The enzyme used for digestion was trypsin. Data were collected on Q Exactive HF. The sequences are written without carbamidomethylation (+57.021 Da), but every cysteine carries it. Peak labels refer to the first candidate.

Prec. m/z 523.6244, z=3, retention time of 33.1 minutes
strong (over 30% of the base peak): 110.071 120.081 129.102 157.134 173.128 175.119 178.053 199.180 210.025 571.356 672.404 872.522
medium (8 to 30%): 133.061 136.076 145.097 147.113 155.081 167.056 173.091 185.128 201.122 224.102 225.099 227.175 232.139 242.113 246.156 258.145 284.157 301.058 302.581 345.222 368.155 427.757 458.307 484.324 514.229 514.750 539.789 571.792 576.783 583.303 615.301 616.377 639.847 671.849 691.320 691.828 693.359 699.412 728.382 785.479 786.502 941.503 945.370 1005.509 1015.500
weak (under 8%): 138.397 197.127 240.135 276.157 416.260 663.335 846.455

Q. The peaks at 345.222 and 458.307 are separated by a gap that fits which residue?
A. Spacing 113.085 -> leucine or isoleucine (L/I), residue mass 113.084.

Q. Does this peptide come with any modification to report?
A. Yes. What should be reported: oxidation on M8.

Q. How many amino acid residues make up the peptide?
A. 14 residues in total.

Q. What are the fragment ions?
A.
110.071	imm. H
175.119	y1
199.180	a2
227.175	b2
232.139	y2
345.222	y3
458.307	y4
539.789	y10-CH4SO^2
571.792	y10^2
583.303	y11-CH4SO^2
615.301	y11^2
616.377	y6
639.847	y12-CH4SO^2
663.335	y12-NH3^2
671.849	y12^2
699.412	y7-CH4SO
728.382	y13^2
1005.509	y9

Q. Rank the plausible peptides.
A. LLISHNQM(+15.99)GTIIGR
Reliability: 99%
Could also be: n/a